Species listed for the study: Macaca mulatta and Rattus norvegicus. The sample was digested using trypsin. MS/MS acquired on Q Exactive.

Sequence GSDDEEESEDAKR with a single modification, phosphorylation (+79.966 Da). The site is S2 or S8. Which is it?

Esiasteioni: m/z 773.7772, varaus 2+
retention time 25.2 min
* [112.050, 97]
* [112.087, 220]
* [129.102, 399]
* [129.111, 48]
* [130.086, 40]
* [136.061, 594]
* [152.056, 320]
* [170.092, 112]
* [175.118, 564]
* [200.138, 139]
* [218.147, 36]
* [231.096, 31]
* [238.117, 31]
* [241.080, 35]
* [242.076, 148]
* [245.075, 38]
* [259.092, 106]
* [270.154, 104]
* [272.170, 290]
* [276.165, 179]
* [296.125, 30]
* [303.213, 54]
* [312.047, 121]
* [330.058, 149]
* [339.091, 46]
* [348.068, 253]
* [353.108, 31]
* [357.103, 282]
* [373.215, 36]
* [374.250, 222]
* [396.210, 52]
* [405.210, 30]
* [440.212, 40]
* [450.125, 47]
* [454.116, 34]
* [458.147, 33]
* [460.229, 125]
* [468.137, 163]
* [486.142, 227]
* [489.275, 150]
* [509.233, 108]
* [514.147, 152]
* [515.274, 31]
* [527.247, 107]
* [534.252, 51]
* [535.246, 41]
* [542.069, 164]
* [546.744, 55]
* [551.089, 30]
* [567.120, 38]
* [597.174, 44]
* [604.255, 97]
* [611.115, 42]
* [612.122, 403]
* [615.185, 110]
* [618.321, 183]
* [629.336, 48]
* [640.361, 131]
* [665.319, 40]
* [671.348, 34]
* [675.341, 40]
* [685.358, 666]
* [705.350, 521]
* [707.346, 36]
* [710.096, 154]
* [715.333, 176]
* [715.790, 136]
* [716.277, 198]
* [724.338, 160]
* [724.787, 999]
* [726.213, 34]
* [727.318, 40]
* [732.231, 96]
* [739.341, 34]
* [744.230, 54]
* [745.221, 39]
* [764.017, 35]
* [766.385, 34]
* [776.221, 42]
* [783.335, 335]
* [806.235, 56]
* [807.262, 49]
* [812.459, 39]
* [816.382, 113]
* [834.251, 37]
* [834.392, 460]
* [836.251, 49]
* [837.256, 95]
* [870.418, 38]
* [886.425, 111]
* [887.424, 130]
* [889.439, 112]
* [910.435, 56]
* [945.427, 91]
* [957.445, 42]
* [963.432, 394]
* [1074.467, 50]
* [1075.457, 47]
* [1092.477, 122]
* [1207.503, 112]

ion(s): y6 at 705.350, y7 at 834.392 and y8 at 963.432 | fits: S2 | does not fit: S8. Localized to S2: GS(ph)DDEEESEDAKR.

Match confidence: secure, 99%
Annotated peaks:
y1: 175.118
y2: 303.213
y3: 374.250
y4: 489.275
y5: 618.321
y6: 705.350
y7: 834.392
y8: 963.432
y9: 1092.477
y9^2: 546.744
y10: 1207.503
y10^2: 604.255
y7-H2O: 816.382
y8-H2O: 945.427
y9-H2O: 1074.467
y9-NH3: 1075.457
b3-H3PO4: 242.076
b4-H3PO4: 357.103
b5-H3PO4: 486.142
b6-H3PO4: 615.185
b7-H3PO4: 744.230
parent-H3PO4^2: 724.787
imm R-NH3: 112.087